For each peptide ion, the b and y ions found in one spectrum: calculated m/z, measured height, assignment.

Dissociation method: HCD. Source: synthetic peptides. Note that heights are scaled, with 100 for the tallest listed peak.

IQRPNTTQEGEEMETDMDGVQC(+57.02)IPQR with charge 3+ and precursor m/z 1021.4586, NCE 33
175.119 ... 35 y(1), 398.251 ... 12 b(3), 400.230 ... 100 y(3), 673.345 ... 14 y(5), 801.404 ... 27 y(6)
939.501 ... 16 b(8), 1068.543 ... 10 b(9), 1072.520 ... 11 y(9), 1203.561 ... 16 y(10)

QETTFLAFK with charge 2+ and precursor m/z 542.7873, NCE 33
147.113 ... 57 y(1), 258.108 ... 7 b(2), 294.181 ... 29 y(2), 313.189 ... 15 y(5)++, 359.156 ... 6 b(3)
363.713 ... 36 y(6)++, 365.218 ... 26 y(3), 414.237 ... 4 y(7)++, 460.204 ... 17 b(4), 478.302 ... 17 y(4)
625.371 ... 89 y(5), 726.419 ... 100 y(6), 827.466 ... 25 y(7), 938.462 ... 9 b(8)

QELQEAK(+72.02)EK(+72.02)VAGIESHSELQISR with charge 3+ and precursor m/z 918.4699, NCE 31
175.119 ... 25 y(1), 252.150 ... 1 y(4)++, 258.108 ... 100 b(2), 262.151 ... 26 y(2), 371.193 ... 57 b(3)
375.235 ... 23 y(3), 485.259 ... 16 y(8)++, 499.251 ... 8 b(4), 503.294 ... 17 y(4), 528.775 ... 19 y(9)++
593.297 ... 12 y(10)++, 614.806 ... 1 b(9)++, 616.378 ... 19 y(5), 628.294 ... 7 b(5), 678.349 ... 42 y(12)++
699.331 ... 11 b(6), 713.868 ... 88 y(13)++, 745.420 ... 23 y(6), 763.402 ... 33 y(14)++, 784.912 ... 1 b(13)++
832.452 ... 30 y(7), 849.433 ... 1 b(14)++, 863.460 ... 34 y(15)++, 899.447 ... 2 b(7), 927.981 ... 39 y(16)++
961.479 ... 6 b(16)++, 969.511 ... 51 y(8), 1004.995 ... 1 b(17)++, 1028.039 ... 26 y(17)++, 1056.543 ... 26 y(9)
1063.558 ... 45 y(18)++, 1128.079 ... 30 y(19)++, 1185.586 ... 39 y(10), 1192.109 ... 10 y(20)++, 1228.606 ... 5 b(9)
1248.651 ... 19 y(21)++, 1298.670 ... 13 y(11), 1355.691 ... 34 y(12), 1426.729 ... 48 y(13), 1455.733 ... 1 b(12)
1525.797 ... 24 y(14), 1725.913 ... 9 y(15), 1854.956 ... 1 y(16)

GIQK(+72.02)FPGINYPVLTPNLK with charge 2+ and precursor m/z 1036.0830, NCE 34
147.113 ... 13 y(1), 171.113 ... 22 b(2), 260.197 ... 11 y(2), 299.171 ... 42 b(3), 471.293 ... 78 y(4)
499.287 ... 46 b(4), 572.340 ... 22 y(5), 685.424 ... 14 y(6), 713.409 ... 8 y(13)++, 881.545 ... 63 y(8)
1044.609 ... 12 y(9), 1158.652 ... 18 y(10), 1425.810 ... 100 y(13), 1572.878 ... 9 y(14)

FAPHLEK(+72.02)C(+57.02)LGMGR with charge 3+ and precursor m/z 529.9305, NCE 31
175.119 ... 48 y(1), 219.113 ... 18 b(2), 232.140 ... 17 y(2), 316.166 ... 5 b(3), 363.181 ... 14 y(3)
420.202 ... 100 y(4), 448.237 ... 15 b(7)++, 453.224 ... 6 b(4), 533.286 ... 37 y(5), 695.351 ... 21 b(6)
707.336 ... 5 b(12)++, 895.467 ... 15 b(7)

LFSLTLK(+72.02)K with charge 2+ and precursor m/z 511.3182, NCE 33
147.113 ... 11 y(1), 261.160 ... 32 b(2), 347.229 ... 47 y(2), 348.192 ... 8 b(3), 460.313 ... 18 y(3)
561.361 ... 36 y(4), 674.445 ... 17 y(5), 761.477 ... 100 y(6), 908.545 ... 28 y(7)

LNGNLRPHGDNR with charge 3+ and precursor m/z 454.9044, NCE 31
175.119 ... 18 y(1), 228.134 ... 9 b(2), 285.156 ... 4 b(3), 289.162 ... 81 y(2), 348.165 ... 11 y(6)++
399.199 ... 1 b(4), 404.189 ... 6 y(3), 426.215 ... 5 y(7)++, 461.210 ... 5 y(4), 482.757 ... 2 y(8)++
512.283 ... 1 b(5), 539.779 ... 9 y(9)++, 568.289 ... 100 y(10)++, 594.797 ... 3 b(11)++, 598.269 ... 2 y(5)
625.311 ... 73 y(11)++, 668.384 ... 1 b(6), 695.322 ... 9 y(6)

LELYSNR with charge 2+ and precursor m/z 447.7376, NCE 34
175.119 ... 26 y(1), 243.134 ... 43 b(2), 270.132 ... 2 y(4)++, 289.162 ... 4 y(2), 356.218 ... 2 b(3)
376.194 ... 25 y(3), 539.257 ... 54 y(4), 652.341 ... 100 y(5), 781.384 ... 30 y(6)

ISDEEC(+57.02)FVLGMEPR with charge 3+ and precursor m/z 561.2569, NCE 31
136.589 ... 1 y(2)++, 175.119 ... 24 y(1), 201.123 ... 15 b(2), 266.631 ... 3 y(4)++, 272.172 ... 52 y(2)
351.684 ... 5 y(6)++, 401.214 ... 12 y(3), 401.218 ... 12 y(7)++, 532.255 ... 22 y(4), 574.235 ... 6 b(5)
589.276 ... 100 y(5), 702.360 ... 72 y(6), 734.266 ... 14 b(6), 801.429 ... 16 y(7), 881.335 ... 12 b(7)
980.403 ... 5 b(8), 1093.487 ... 2 b(9), 1108.528 ... 1 y(9), 1150.509 ... 1 b(10)

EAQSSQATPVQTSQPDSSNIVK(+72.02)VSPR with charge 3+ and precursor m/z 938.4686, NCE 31
175.119 ... 22 y(1), 201.087 ... 1 b(2), 272.172 ... 41 y(2), 329.146 ... 17 b(3), 359.204 ... 77 y(3)
416.178 ... 11 b(4), 435.774 ... 4 y(7)++, 458.272 ... 23 y(4), 503.210 ... 7 b(5), 631.268 ... 8 b(6)
658.388 ... 25 y(5), 685.867 ... 30 y(12)++, 702.305 ... 14 b(7), 757.457 ... 59 y(6), 803.353 ... 28 b(8)
843.936 ... 2 y(15)++, 870.541 ... 8 y(7), 907.966 ... 2 y(16)++, 984.584 ... 11 y(8), 999.474 ... 10 b(10)
1006.026 ... 6 y(18)++, 1056.550 ... 5 y(19)++, 1071.616 ... 8 y(9), 1158.648 ... 15 y(10), 1228.580 ... 1 b(12)
1273.675 ... 7 y(11), 1370.727 ... 100 y(12), 1443.671 ... 1 b(14), 1498.786 ... 1 y(13), 1585.818 ... 8 y(14)
1686.866 ... 4 y(15)

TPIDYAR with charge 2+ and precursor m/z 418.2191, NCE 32
175.119 ... 19 y(1), 199.108 ... 20 b(2), 246.156 ... 5 y(2), 312.192 ... 5 b(3), 319.169 ... 5 y(5)++
367.695 ... 100 y(6)++, 409.219 ... 42 y(3), 427.219 ... 4 b(4), 524.246 ... 92 y(4), 590.282 ... 1 b(5)
637.330 ... 76 y(5), 734.383 ... 20 y(6)